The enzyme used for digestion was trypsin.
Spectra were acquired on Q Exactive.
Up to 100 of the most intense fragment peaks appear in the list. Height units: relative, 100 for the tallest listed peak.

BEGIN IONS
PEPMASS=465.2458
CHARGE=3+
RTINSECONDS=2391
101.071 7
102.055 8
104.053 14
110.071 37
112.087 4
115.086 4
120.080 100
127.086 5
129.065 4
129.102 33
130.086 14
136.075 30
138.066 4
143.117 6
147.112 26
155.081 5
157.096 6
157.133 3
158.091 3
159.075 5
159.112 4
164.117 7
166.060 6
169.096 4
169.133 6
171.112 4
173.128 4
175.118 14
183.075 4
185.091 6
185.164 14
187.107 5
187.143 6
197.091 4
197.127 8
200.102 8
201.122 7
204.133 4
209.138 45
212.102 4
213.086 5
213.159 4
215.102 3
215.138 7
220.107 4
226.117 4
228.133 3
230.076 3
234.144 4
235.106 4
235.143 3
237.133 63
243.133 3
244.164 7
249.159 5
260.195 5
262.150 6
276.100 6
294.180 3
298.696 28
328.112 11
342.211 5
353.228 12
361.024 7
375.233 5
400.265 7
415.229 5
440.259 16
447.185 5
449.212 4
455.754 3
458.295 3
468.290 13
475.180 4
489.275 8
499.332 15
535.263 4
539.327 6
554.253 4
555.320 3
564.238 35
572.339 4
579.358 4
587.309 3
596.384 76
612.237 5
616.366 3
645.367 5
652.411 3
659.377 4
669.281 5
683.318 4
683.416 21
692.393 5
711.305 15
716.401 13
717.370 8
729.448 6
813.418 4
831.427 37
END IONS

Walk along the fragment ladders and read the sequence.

The neutral mass of the precursor (m/z 465.2458, 3+) is 1392.716 Da.

y series from the C-terminal end, starting value H2O + H+ (19.018):
y1 147.112: +128.094 = K
y2 244.164: +97.052 = P
y3 400.265: +156.101 = R
y4 499.332: +99.067 = V
y5 596.384: +97.052 = P
y6 683.416: +87.032 = S
Delta (MH+ - last y): 710.31 = a gap, not read here

b ions, from the N-terminus, starting at a proton (1.007):
b2 237.133: +236.126 = maybe H + V; order not shown
b4 449.212: +212.079 = maybe D + P; order not shown
b5 564.238: +115.026 = D
b6 711.305: +147.067 = F

These steps get as far as [gap 236.126][gap 212.079]DFSPVRPK, leaving the gaps open.

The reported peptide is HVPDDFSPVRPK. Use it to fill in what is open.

Gap 236.126 -> HV (236.127)
Gap 212.079 -> PD (212.080)
The whole peptide comes to 1392.715 Da, against 1392.716 measured.

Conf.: very strong, 99%
Fragment annotation: 120.080 is Imm-F, 596.384 is y(5), 237.133 is b(2), 209.138 is a(2), 110.071 is Imm-H, 564.238 is b(5), 129.102 is y(1)-H2O, 298.696 is y(5)^2, 147.112 is y(1), 683.416 is y(6), 440.259 is int. SPVR, 711.305 is b(6), 499.332 is y(4), 130.086 is y(1)-NH3, 353.228 is int. PVR, 328.112 is int. PDD, 197.127 is int. VP, 244.164 is y(2), 400.265 is y(3), 185.091 is int. SP, 169.133 is int. VP-CO, 157.096 is int. SP-CO, 213.086 is int. PD, 447.185 is int. DFSP, 342.211 is y(6)^2, 475.180 is int. PDDF, 112.087 is Imm-R-NH3, 449.212 is b(4), 235.106 is int. FS, 579.358 is y(5)-NH3